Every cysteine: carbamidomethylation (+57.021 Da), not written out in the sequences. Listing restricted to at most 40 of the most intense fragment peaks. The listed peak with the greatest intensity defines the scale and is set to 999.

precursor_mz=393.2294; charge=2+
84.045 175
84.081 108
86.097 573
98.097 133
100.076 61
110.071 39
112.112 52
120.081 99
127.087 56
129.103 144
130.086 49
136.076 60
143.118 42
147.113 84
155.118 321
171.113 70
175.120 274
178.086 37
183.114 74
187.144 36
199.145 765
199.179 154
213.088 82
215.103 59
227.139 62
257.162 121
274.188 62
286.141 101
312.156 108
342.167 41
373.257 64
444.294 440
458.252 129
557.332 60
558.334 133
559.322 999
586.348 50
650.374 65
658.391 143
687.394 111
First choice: [Delta:H(2)C(2)]-TVDAVVR
Probability correct: 0.85
Runners-up: another sequence or form (confidence 0.15)
Modified residues: an acetaldehyde adduct on the N-terminus
Error: -0.1 ppm
Backbone bonds with an ion: 6 of 6
Stretches of unproven order: none
Fragment ions:
| m/z | ion |
|---|---|
| 100.076 | a1 |
| 143.118 | int AV-CO |
| 171.113 | int AV |
| 175.120 | y1 |
| 199.145 | a2 |
| 215.103 | int VD |
| 227.139 | b2 |
| 257.162 | y2-NH3 |
| 274.188 | y2 |
| 286.141 | int VDA |
| 342.167 | b3 |
| 373.257 | y3 |
| 444.294 | y4 |
| 559.322 | y5 |
| 658.391 | y6 |

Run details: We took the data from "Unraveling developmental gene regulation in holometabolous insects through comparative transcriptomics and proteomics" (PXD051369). The origin of the sample is Bombyx mori. The sample: material: whole animal; time: pupa, day 3 post-pupation; stage: pupa. Proteolysis: trypsin. Data were collected with HCD fragmentation on Orbitrap Exploris 480.